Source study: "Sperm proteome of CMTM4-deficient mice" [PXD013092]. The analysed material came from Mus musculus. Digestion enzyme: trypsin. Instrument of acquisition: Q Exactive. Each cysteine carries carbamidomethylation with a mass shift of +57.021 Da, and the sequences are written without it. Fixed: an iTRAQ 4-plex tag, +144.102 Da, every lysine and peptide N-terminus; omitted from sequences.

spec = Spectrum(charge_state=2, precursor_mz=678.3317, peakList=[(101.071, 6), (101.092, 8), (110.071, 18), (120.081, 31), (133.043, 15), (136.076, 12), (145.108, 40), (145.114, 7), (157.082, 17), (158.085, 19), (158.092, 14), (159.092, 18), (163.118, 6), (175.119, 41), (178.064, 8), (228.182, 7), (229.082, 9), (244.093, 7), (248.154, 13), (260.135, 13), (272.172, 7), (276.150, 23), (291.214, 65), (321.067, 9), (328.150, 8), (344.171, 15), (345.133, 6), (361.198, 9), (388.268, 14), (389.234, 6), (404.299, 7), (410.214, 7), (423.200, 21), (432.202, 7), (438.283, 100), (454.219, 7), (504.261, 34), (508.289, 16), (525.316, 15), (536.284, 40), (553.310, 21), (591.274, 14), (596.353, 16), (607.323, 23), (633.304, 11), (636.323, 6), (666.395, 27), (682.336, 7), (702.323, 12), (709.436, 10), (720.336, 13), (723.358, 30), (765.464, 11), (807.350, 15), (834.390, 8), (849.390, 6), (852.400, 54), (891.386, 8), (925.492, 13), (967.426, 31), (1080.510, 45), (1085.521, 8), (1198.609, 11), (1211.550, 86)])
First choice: MLDESFQWR - secure, 99%
PTMs: only the fixed ones
Calculated monoisotopic mass: 1354.6462 Da
Intensity explained: 38%
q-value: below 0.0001
Protein match: Motile sperm domain-containing protein 2 (Mospd2, Q9CWP6)
Position in protein: 64-72
Taxon: Mus musculus
Labelled peaks: 101.071 = immonium Q, 120.081 = immonium F, 145.108 = cleaved tag, 158.092 = y1-NH3, 159.092 = immonium W, 175.119 = y1, 248.154 = a1, 276.150 = b1, 344.171 = y2-NH3, 361.198 = y2, 389.234 = b2, 504.261 = b3, 633.304 = b4, 636.323 = y4, 702.323 = b5-H2O, 720.336 = b5, 723.358 = y5, 834.390 = y6-H2O, 849.390 = b6-H2O, 852.400 = y6, 967.426 = y7, 1080.510 = y8